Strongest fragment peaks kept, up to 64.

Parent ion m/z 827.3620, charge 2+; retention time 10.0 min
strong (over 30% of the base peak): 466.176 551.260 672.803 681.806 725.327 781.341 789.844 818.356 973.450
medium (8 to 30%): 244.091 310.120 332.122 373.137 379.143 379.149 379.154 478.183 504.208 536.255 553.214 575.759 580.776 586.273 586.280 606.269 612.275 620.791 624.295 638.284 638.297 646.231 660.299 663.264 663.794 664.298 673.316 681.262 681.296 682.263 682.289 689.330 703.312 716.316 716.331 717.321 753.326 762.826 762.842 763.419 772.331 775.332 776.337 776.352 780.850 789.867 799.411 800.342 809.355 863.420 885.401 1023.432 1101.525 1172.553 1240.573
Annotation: 379.149 is y_4 | 466.176 is y_5 +S | 553.214 is y_6 +S | 681.262 is y_7 +Q | 575.759 is y_11++ | 332.122 is b_3 +[-17.0265]-QYG | 504.208 is b_5 +AT | 689.330 is b_7 +KG | 973.450 is b_9 +HF | 1101.525 is b_10 +Q | 551.260 is b_10++ | 638.297 is b_12++ +SS | 681.806 is b_13++ +S | 725.327 is b_14++ +S | 789.844 is b_15++ +E | 663.264 is y_7-H2O | 681.296 is y_14-H2O++ | 762.842 is y_15-H2O++ | 809.355 is b_8-NH3 | 586.273 is b_11-NH3++ | 672.803 is b_13-H2O++ | 716.316 is b_14-H2O++ | 780.850 is b_15-H2O++ | 781.341 is b_15-NH3++ | 818.356 is precursor-H2O++
Proposed sequence: [-17.0265]-QYGATKGHFQSSSSEG
Estimated probability: 0.99
PTMs: cyclisation to pyroglutamate on the N-terminus
Calculated monoisotopic mass: 1652.7067 Da
Error: +1.7 ppm
Cleavages seen: 10 of 15
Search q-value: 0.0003
Neutral mass: 1652.709 Da

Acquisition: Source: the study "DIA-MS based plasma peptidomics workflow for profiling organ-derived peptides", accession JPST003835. Biological source: Mus musculus. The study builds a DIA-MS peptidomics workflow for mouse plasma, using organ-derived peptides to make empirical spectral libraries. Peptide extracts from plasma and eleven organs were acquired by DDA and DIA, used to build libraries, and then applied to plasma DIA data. The peptides were analyzed without enzymatic digestion. Spectra were acquired on timsTOF HT.